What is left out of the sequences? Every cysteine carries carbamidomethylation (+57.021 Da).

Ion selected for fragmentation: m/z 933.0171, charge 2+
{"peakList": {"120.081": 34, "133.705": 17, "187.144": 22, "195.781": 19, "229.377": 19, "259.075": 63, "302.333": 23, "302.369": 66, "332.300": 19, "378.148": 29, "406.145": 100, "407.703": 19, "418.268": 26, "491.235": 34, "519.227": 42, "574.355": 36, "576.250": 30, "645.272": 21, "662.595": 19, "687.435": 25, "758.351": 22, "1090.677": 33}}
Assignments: y4 (418.268), y6 (574.355), y7 (687.435), b2 (259.075), b3 (406.145), b4 (519.227), b5 (576.250), b6-H2O (645.272), b7-H2O (758.351), a3 (378.148), a4 (491.235), imm F (120.081)
Rank 1: (pyro)-QM(ox)FLGSLFGVVLGVTVAK
P(correct): 0.90
Other candidates: n/a
PTMs: cyclisation to pyroglutamate on the N-terminus and oxidation on M2; Molecular formula: C88H141N19O23S; Calculated mass: 1864.0168 Da; Precursor mass error: +1.5 ppm; Intensity explained: 64%; Bonds covered: 7 of 17; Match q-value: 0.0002; Taxon: Saccharomyces cerevisiae; Precursor neutral mass: 1864.020 Da; Stretches of unproven order: Q1-M2, S6-V11, G13-V14, T15-K18

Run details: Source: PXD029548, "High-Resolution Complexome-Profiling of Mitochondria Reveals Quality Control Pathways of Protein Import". The sample under study is from Saccharomyces cerevisiae. Sample details: material: isolated mitochondria; extract: digitonin-solubilised protein complexes, blue native gel slice; fraction: gel slice 113. Protease for the digest: trypsin. The instrument used was Orbitrap Exploris 480.